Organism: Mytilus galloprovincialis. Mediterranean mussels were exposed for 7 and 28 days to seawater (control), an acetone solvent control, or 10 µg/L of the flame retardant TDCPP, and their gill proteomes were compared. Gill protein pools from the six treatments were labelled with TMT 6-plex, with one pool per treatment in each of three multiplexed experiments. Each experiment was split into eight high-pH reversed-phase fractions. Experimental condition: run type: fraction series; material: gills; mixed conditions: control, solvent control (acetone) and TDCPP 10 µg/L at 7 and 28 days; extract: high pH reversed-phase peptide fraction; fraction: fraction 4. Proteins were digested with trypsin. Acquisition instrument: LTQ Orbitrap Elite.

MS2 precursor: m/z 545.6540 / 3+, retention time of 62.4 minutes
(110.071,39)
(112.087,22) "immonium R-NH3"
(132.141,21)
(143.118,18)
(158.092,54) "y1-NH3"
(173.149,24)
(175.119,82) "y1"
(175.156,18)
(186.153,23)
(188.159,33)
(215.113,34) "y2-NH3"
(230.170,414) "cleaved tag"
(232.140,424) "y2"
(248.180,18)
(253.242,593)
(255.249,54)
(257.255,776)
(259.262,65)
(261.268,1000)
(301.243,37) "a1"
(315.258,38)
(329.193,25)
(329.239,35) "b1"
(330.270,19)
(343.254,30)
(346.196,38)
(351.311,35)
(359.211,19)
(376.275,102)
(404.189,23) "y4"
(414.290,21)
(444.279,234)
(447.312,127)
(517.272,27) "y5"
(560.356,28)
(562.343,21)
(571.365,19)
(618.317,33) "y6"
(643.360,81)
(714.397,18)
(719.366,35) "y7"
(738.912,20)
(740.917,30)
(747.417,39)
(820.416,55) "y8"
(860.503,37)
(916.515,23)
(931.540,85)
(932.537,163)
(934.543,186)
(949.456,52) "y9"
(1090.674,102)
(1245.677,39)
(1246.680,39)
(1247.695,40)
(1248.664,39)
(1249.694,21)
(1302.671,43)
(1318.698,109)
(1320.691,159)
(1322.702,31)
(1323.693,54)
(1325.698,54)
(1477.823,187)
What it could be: {"(tmt)-VK(tmt)ETTTLGDGR": "90%"}
Formula: C64[13C]8H125N17[15N]2O23; Calculated mass: 1633.9405 Da; Precursor error: -0.2 ppm; Protein: Death domain-containing protein (MGAL_10B058977, A0A8B6G482); Location: 2-12; Species: Mytilus galloprovincialis; Neutral mass: 1633.940 Da